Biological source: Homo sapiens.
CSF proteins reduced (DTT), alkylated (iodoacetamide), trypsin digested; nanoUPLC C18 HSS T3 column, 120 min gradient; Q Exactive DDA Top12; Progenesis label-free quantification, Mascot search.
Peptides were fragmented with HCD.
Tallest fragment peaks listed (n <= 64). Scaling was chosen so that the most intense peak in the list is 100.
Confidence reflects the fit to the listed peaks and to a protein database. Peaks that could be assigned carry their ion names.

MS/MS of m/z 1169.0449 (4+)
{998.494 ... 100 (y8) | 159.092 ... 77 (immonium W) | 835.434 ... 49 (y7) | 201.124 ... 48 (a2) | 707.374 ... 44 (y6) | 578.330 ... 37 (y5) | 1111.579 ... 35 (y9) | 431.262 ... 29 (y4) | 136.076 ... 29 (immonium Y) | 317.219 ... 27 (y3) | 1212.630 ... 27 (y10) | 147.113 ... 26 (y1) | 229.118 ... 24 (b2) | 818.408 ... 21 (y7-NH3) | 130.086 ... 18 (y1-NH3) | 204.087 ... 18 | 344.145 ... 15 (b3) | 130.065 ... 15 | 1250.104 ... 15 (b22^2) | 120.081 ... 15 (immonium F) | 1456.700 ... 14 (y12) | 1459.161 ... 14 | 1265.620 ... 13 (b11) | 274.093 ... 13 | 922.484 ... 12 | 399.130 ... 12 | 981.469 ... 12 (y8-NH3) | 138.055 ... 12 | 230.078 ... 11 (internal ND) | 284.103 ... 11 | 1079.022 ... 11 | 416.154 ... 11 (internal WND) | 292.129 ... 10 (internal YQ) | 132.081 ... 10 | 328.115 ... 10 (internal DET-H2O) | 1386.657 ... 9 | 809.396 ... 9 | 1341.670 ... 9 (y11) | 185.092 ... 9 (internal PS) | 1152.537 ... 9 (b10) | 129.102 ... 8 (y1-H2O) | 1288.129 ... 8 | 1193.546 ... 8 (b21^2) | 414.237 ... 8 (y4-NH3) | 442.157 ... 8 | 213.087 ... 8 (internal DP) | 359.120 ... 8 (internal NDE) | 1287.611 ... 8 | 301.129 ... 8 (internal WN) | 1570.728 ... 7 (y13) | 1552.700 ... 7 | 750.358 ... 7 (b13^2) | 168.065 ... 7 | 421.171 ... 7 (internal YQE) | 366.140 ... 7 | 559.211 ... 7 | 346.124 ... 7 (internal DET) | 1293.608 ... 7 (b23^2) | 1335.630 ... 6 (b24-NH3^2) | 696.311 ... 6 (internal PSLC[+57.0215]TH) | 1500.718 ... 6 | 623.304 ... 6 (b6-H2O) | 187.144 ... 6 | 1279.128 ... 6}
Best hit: DLDPSLC[+57.0215]THLIYAFAGMTNHQLSTTEWNDETLYQEFNGLK
Posterior probability: 99%
PTMs: carbamidomethylation on C7
Calculated monoisotopic mass: 4672.1526 Da
Matched intensity: 80%
Backbone bonds with an ion: 20 of 39
Taxon: Homo sapiens
Neutral mass: 4672.150 Da